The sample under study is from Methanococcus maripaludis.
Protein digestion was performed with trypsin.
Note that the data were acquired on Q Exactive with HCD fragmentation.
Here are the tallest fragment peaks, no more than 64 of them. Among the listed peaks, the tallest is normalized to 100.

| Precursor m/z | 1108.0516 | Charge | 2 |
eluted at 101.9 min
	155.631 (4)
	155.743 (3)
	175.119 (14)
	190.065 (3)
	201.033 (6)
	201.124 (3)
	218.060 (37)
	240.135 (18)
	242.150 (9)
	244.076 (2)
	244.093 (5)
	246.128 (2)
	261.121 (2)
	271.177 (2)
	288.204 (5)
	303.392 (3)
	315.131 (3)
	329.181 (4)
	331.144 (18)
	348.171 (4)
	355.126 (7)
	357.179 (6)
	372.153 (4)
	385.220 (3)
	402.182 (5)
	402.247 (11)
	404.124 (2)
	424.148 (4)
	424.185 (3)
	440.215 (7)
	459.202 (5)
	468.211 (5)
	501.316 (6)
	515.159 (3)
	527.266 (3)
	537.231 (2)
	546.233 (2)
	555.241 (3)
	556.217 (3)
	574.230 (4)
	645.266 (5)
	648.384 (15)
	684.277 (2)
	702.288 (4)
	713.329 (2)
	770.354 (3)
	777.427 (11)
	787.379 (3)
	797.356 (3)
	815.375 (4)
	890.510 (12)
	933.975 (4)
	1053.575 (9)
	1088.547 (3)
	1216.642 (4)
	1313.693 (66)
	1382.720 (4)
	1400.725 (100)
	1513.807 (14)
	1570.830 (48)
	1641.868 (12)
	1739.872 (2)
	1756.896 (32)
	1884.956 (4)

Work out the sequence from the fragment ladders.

The 2+ precursor at m/z 1108.0516 corresponds to a neutral mass of 2214.089 Da.

y ions in order from the C-terminus, measured from water plus a proton (19.018):
y1 175.119: +156.101 = R
y2 288.204: +113.085 = L/I
y3 402.247: +114.043 = N
y4 501.316: +99.069 = V
y5 648.384: +147.068 = F
y6 777.427: +129.043 = E
y7 890.510: +113.083 = L/I
y8 1053.575: +163.065 = Y
y9 1216.642: +163.067 = Y
y10 1313.693: +97.051 = P
y11 1400.725: +87.032 = S
y12 1513.807: +113.082 = L/I
y13 1570.830: +57.023 = G
y14 1641.868: +71.038 = A
y15 1756.896: +115.028 = D
y16 1884.956: +128.060 = Q
Difference between MH+ and the last y ion: 330.14 = a gap, left open

b ladder (N-terminus first), start = proton (1.007):
b2 218.060: +217.053 = a gap that may be C(+57.02) + G (this step gives no order)
b3 331.144: +113.084 = L/I
b4 459.202: +128.058 = Q
b5 574.230: +115.028 = D
b6 645.266: +71.036 = A
b7 702.288: +57.022 = G
b8 815.375: +113.087 = L/I

What the steps support is <gap 217.053>LQDAGLSPYYLEFVNLR; they leave the rest open. L is written for L/I.

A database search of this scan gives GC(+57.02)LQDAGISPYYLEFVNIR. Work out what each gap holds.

217.053: GC(+57.02), 217.052 by calculation
Calculated mass 2214.078 Da; observed 2214.089 Da.

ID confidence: secure, 99%
Ion assignments:
175.119 → y1
190.065 → a2
201.124 → IS internal
218.060 → b2
242.150 → LQ internal
244.093 → QD internal
271.177 → y2-NH3
288.204 → y2
315.131 → QDA internal
329.181 → AGIS internal
331.144 → b3
357.179 → LQD internal
372.153 → QDAG internal
385.220 → y3-NH3
402.182 → C(+57.02)LQ internal
402.247 → y3
424.185 → PYY internal
459.202 → b4
501.316 → y4
546.233 → a5
556.217 → b5-H2O
574.230 → b5
645.266 → b6
648.384 → y5
684.277 → b7-H2O
702.288 → b7
777.427 → y6
787.379 → a8
797.356 → b8-H2O
815.375 → b8
890.510 → y7
933.975 → y16-H2O++
1053.575 → y8
1216.642 → y9
1313.693 → y10
1382.720 → y11-H2O
1400.725 → y11
1513.807 → y12
1570.830 → y13
1641.868 → y14
1739.872 → y15-NH3
1756.896 → y15
1884.956 → y16